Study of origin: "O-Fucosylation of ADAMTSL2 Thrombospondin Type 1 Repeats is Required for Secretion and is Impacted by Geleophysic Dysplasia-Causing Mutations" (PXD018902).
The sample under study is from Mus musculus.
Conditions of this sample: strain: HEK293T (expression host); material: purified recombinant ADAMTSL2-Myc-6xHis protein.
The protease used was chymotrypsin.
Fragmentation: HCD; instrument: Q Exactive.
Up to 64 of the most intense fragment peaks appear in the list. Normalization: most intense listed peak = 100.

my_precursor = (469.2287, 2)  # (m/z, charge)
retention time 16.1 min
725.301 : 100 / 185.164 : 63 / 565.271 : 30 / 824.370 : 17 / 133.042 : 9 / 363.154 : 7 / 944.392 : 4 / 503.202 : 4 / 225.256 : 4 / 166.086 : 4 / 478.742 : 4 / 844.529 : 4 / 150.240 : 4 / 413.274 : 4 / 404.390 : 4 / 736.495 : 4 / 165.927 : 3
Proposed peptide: LVC[Carbamidomethyl]GERGF
Reliability: high
Modifications: carbamidomethylation on C3
Calculated mass: 936.4487 Da
Precursor error: -6.3 ppm
Matched intensity: 87%
Cleavages seen: 4 of 7
Assigned peaks: 166.086 = y1, 565.271 = y5, 725.301 = y6, 363.154 = y6++, 824.370 = y7, 185.164 = a2, 503.202 = C[Carbamidomethyl]GER internal, 133.042 = C(cam) immonium